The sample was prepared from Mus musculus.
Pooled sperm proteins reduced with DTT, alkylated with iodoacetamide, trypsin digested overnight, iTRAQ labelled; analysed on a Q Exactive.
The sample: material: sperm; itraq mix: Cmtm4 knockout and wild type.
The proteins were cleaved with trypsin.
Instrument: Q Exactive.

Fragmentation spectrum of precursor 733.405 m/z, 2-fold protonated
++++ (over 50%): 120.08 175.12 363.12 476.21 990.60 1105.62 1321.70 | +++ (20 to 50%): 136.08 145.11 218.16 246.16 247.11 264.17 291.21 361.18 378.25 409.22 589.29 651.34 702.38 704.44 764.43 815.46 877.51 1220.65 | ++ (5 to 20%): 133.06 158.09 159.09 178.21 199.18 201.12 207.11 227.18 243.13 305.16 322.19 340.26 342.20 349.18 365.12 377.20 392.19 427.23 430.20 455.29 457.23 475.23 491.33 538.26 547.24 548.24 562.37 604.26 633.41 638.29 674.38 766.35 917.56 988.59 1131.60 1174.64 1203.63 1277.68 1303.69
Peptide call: [iTRAQ4plex]-SEDLSDIASLK[iTRAQ4plex]
Certainty: 75%
Competing matches: another sequence or form [25%]
Neutral mass: 1464.795 Da
Fragment annotation: cleaved tag at 145.11, y1 at 291.21, b2 at 361.18, b3 at 476.21, y3 at 491.33, y4 at 562.37, b4 at 589.29, y7 at 877.51, y8 at 990.60, y9 at 1105.62